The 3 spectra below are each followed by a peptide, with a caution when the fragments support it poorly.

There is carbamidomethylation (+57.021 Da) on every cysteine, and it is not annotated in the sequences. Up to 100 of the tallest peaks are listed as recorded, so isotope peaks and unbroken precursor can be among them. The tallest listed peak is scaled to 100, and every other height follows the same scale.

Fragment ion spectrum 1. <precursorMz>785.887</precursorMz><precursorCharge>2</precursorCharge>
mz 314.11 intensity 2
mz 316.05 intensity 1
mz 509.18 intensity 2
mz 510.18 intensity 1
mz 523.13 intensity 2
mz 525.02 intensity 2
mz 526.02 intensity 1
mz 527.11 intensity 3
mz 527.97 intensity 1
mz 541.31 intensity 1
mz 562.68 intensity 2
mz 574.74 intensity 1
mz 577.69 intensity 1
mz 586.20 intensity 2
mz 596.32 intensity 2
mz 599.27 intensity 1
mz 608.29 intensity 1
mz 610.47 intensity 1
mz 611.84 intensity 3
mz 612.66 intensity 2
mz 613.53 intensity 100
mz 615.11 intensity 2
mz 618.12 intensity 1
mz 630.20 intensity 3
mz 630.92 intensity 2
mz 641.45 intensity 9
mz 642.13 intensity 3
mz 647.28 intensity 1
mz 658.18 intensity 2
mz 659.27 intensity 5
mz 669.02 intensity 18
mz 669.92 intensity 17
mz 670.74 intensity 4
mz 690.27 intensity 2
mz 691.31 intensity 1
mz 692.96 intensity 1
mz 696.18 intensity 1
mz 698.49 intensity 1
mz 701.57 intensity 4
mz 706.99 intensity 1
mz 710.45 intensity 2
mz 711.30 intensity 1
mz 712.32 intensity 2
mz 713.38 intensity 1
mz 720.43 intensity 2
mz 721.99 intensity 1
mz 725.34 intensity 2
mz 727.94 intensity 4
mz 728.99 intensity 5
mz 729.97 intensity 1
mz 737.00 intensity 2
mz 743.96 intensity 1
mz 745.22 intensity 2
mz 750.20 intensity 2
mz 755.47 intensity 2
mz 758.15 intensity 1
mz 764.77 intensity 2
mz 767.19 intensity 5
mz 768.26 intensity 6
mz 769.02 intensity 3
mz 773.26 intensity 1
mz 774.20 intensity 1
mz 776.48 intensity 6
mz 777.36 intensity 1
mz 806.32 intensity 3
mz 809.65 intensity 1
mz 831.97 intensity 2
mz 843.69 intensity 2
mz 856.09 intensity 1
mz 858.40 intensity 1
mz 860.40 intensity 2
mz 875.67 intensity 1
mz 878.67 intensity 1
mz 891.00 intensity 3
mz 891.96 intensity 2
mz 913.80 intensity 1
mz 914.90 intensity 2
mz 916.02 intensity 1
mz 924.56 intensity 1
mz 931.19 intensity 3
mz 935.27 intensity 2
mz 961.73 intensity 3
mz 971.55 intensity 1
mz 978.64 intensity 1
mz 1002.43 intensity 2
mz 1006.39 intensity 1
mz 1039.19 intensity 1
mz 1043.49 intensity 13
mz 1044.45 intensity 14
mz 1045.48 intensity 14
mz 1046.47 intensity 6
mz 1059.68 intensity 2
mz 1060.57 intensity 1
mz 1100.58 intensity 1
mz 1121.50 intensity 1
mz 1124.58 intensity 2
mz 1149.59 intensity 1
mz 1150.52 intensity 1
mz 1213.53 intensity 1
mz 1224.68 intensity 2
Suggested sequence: unassigned
Precursor neutral mass: 1569.759 Da

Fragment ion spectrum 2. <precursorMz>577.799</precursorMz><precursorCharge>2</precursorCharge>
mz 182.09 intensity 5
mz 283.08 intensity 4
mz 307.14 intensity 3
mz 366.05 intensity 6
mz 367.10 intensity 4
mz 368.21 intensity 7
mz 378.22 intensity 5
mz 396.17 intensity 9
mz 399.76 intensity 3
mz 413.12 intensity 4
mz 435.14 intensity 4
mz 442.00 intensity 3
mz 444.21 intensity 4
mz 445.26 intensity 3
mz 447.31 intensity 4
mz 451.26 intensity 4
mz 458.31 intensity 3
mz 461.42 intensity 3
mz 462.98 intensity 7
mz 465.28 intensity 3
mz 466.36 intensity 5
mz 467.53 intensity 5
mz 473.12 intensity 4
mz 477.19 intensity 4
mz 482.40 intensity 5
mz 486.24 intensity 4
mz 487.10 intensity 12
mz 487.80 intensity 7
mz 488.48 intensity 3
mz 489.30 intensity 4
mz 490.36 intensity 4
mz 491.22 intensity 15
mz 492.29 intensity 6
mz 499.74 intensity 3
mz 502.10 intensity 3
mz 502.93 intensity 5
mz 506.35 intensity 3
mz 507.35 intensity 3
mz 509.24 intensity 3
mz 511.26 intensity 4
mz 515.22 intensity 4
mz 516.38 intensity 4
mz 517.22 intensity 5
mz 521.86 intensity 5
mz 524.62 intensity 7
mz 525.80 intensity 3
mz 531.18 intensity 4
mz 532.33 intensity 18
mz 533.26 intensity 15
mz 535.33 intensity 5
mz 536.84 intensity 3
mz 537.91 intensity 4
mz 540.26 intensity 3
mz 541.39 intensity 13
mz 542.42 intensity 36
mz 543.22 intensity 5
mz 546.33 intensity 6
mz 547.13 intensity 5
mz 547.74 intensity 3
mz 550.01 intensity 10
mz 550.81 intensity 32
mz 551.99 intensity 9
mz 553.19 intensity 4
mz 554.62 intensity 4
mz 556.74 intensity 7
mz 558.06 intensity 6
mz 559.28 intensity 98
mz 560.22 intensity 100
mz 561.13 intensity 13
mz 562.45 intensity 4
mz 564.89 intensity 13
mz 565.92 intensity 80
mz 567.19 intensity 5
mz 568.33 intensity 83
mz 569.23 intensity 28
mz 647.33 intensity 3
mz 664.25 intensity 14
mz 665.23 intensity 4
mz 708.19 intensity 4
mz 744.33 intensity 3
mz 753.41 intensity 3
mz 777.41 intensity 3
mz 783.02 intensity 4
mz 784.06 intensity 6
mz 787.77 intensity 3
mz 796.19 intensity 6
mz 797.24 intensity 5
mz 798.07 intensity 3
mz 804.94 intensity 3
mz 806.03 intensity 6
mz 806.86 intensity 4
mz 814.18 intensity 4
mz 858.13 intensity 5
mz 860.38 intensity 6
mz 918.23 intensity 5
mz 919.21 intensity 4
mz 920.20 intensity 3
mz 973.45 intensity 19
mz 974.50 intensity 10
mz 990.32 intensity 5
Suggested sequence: unassigned
Precursor neutral mass: 1153.583 Da

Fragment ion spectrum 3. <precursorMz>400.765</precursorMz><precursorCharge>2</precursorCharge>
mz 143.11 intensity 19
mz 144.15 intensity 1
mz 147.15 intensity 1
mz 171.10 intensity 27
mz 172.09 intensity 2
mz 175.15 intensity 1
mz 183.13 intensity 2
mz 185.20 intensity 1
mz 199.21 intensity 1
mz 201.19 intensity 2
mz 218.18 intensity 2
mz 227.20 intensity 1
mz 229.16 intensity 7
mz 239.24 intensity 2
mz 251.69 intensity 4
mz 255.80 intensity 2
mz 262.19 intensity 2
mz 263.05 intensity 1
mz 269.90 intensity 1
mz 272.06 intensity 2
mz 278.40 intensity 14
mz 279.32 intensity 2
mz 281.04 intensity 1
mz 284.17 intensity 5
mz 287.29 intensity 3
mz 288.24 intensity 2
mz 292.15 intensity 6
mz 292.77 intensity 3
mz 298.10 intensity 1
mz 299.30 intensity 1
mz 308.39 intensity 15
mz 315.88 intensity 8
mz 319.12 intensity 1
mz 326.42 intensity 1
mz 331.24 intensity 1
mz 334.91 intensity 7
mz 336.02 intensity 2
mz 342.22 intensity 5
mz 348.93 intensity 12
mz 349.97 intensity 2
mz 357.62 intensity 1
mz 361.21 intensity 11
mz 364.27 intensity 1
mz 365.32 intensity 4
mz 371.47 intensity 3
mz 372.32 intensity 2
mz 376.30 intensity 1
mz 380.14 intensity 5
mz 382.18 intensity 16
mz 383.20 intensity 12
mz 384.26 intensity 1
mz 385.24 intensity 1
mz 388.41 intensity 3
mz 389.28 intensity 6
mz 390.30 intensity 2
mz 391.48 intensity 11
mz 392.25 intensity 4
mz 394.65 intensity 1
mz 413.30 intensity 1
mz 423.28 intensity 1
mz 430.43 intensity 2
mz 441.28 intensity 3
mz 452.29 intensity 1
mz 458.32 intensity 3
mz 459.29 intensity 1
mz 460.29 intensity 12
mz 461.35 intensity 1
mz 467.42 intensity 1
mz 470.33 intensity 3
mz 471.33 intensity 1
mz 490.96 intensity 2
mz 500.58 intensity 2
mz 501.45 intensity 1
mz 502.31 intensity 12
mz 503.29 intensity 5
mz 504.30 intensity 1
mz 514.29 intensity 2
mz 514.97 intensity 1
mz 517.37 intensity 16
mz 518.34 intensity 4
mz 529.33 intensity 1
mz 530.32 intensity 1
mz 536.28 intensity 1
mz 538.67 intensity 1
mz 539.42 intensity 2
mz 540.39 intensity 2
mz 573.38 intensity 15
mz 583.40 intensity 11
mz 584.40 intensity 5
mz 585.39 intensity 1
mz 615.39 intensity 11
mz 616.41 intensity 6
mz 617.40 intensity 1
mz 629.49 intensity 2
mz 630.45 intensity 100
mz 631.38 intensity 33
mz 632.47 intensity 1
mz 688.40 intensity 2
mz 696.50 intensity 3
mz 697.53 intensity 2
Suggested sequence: AVLSVLAK
ID confidence: 90%
Lower-ranked matches: -
Calculated monoisotopic mass: 799.5167 Da; Matched intensity: 42%; Protein match: TRUD domain-containing protein (CHLRE_01g007651v5, A0A2K3E560); Protein positions: 613-620; Precursor neutral mass: 799.515 Da
Matched peaks:
  143.11 a2
  171.10 b2
  201.19 y2-NH3
  284.17 b3
  470.33 b5
  471.33 b5 iso1
  517.37 y5
  518.34 y5 iso1
  583.40 b6
  584.40 b6 iso1
  630.45 y6
  631.38 y6 iso1

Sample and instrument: Sample source (organism): Chlamydomonas reinhardtii. Digestion enzyme: trypsin. MS2 resolution: low (0.5 m/z tolerance).